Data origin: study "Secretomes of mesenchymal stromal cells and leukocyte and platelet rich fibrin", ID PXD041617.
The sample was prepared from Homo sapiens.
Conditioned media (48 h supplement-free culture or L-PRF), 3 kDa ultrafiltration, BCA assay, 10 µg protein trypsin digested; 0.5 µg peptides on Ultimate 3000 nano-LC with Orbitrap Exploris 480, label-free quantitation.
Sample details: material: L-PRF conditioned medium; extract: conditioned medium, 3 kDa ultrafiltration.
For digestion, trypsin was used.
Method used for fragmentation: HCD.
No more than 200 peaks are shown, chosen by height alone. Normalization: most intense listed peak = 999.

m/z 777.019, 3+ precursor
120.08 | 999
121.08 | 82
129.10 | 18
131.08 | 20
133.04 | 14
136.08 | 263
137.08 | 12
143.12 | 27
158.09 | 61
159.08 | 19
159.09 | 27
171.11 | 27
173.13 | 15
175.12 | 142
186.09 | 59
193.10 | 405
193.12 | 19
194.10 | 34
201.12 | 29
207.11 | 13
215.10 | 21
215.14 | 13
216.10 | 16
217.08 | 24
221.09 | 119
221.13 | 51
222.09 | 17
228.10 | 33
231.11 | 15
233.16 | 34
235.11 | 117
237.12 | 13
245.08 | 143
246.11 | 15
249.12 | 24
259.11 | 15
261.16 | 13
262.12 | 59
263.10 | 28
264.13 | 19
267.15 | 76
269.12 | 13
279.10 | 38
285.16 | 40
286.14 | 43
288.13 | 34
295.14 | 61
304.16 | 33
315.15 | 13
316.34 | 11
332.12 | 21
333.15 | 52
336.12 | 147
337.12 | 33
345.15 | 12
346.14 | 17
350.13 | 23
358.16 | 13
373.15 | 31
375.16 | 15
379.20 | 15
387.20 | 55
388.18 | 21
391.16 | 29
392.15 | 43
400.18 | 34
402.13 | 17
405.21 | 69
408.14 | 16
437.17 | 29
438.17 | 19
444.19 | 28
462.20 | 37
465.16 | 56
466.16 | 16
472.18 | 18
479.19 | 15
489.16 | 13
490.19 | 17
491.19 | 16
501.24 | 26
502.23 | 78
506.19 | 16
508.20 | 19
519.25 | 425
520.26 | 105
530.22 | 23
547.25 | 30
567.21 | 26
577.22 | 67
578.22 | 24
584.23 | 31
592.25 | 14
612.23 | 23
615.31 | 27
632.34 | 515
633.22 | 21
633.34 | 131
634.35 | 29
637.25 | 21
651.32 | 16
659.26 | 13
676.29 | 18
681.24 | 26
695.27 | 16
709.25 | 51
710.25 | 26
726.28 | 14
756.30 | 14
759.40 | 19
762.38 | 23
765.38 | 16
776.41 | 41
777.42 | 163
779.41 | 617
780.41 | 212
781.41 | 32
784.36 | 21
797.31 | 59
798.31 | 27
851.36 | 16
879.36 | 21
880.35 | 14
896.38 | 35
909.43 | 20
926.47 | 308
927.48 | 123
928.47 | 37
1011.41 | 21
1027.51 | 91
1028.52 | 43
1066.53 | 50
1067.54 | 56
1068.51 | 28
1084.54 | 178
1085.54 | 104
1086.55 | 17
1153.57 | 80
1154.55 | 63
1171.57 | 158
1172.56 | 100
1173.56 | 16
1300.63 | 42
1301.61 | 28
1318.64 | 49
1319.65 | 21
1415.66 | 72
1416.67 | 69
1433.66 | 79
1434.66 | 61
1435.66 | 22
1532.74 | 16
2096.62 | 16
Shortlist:
* GYDEFNAVDFSGTFFINTER: 99%
Chemical formula: C106H145N25O35
Share of listed intensity explained: 86%
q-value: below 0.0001
Protein match: Thrombospondin-1 (THBS1, P07996)
Residues: 999-1018
Organism: Homo sapiens
Peptide ends: one end was not made by the enzyme
Residues the ladder does not order: G1-Y2
What each peak is: 120.08 (F immonium); 779.41 (y6); 632.34 (y5); 519.25 (y4); 193.10 (a2); 926.47 (y7); 136.08 (Y immonium); 780.41 (y6 M+1); 1084.54 (y9); 1171.57 (y10); 336.12 (b3); 245.08 (internal DE); 175.12 (y1); 633.34 (y5 M+1); 927.48 (y7 M+1); 221.09 (b2); 235.11 (internal FS); 520.26 (y4 M+1); 1085.54 (y9 M+1); 1172.56 (y10 M+1); 1027.51 (y8); 121.08 (F immonium M+1); 1153.57 (y10-H2O); 1433.66 (y12); 502.23 (y4-NH3); 267.15 (internal FF-CO); 1415.66 (y12-H2O); 1416.67 (y12-H2O M+1); 405.21 (y3); 1154.55 (y10-NH3); 158.09 (y1-NH3); 295.14 (internal FF); 1434.66 (y12 M+1); 262.12 (internal FN); 186.09 (internal NA); 797.31 (b7); 465.16 (b4); 1067.54 (y9-H2O M+1); 387.20 (y3-H2O); 333.15 (internal FNA); 709.25 (b6-NH3); 221.13 (internal TF-CO); 1066.53 (y9-H2O); 1318.64 (y11); 392.15 (internal DEF); 1028.52 (y8 M+1); 286.14 (internal AVD); 1300.63 (y11-H2O); 285.16 (internal NAV); 279.10 (internal YD); 462.20 (internal EFNA); 896.38 (b8); 233.16 (internal FI-CO); 400.18 (internal NAVD); 194.10 (a2 M+1); 337.12 (b3 M+1); 228.10 (internal SGT-H2O); 304.16 (y2); 781.41 (y6 M+2); 437.17 (a4); 391.16 (internal EFN); 1301.61 (y11-NH3); 263.10 (internal DF); 143.12 (internal AV-CO); 171.11 (internal AV); 615.31 (y5-NH3); 798.31 (b7 M+1); 710.25 (b6-NH3 M+1); 501.24 (y4-H2O); 217.08 (internal DE-CO); 249.12 (internal TF); 350.13 (internal DFS); 612.23 (b5); 762.38 (y6-NH3); 1435.66 (y12 M+2); 388.18 (y3-NH3); 215.10 (internal VD); 332.12 (internal DFS-H2O); 1319.65 (y11 M+1); 879.36 (b8-NH3); 1011.41 (b9); 909.43 (y7-NH3); 131.08 (internal GT-CO); 159.08 (internal GT); 1086.55 (y9 M+2); 222.09 (b2 M+1); 1173.56 (y10 M+2); 1532.74 (y13); 216.10 (internal NT); 466.16 (b4 M+1); 246.11 (internal SGT); 231.11 (internal TF-H2O); 726.28 (b6); 207.11 (internal FS-CO); 261.16 (internal FI); 137.08 (Y immonium M+1)